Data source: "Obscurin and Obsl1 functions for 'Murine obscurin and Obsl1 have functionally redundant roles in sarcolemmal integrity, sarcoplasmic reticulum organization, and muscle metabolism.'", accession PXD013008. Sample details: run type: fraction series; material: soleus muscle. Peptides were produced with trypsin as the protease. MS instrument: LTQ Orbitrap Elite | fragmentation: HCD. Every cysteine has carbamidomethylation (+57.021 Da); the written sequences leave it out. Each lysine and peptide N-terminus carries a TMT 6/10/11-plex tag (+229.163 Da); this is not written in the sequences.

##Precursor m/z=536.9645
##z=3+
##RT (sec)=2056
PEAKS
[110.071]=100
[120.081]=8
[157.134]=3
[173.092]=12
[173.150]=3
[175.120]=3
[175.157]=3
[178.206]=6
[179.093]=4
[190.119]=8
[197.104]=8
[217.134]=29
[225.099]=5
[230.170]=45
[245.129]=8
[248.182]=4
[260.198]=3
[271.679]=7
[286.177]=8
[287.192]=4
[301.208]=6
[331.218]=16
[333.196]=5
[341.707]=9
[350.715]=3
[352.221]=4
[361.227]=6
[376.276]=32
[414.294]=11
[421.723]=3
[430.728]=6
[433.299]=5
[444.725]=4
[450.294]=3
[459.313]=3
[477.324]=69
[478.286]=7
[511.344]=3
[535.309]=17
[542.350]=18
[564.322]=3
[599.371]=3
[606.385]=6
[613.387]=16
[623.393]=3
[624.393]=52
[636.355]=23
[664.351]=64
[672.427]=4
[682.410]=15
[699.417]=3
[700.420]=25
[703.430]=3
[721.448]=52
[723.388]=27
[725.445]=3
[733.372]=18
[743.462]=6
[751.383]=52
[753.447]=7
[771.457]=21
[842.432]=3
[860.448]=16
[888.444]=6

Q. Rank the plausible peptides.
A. TFGESHPFTK (high)

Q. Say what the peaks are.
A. 376.276 is y1, 477.324 is y2, 624.393 is y3, 721.448 is y4, 361.227 is y4²⁺, 331.218 is b1, 478.286 is b2, 535.309 is b3, 664.351 is b4, 751.383 is b5, 888.444 is b6, 444.725 is b6²⁺, 459.313 is y2-H2O, 606.385 is y3-H2O, 703.430 is y4-H2O, 352.221 is y4-H2O²⁺, 733.372 is b5-H2O, 450.294 is a2, 636.355 is a4, 723.388 is a5, 860.448 is a6, 197.104 is internal-SH-CO, 217.134 is internal-PF-CO, 225.099 is internal-SH, 245.129 is internal-PF, 110.071 is immonium H, 120.081 is immonium F, 230.170 is tag ion

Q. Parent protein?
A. Leukotriene A-4 hydrolase (Lta4h, P24527), residues 356 to 365.

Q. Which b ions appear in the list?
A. b1, b2, b3, b4, b5 and b6.